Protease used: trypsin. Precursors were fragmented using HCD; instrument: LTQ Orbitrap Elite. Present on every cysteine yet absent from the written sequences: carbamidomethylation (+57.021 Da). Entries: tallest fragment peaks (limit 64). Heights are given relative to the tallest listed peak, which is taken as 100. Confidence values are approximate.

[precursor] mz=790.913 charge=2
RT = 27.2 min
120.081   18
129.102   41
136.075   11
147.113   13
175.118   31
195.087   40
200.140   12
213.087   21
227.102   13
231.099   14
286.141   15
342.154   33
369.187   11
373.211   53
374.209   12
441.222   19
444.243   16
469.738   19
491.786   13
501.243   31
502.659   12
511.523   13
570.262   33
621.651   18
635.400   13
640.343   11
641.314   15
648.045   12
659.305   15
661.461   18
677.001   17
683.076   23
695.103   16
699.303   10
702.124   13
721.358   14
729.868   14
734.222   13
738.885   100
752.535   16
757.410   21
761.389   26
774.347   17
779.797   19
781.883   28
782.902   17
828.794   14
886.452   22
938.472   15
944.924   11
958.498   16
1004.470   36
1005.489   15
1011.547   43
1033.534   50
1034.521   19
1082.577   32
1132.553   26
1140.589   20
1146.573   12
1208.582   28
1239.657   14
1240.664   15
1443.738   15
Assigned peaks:
y1 147.113
y3 373.211
y10 1011.547
y11 1140.589
y12 1239.657
y14 1443.738
b2 195.087
b3 342.154
b4 441.222
b5 570.262
b9 938.472
b9^2+ 469.738
b12 1208.582
y1-H2O 129.102
immonium F 120.081
y12 iso1 1240.664
Assignment: HGFVEPSLAAAQPEK - good
Modified residues: none
Intensity explained: 31%
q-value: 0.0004
Order not shown by the fragments: P6-A9, A10-Q12, P13-E14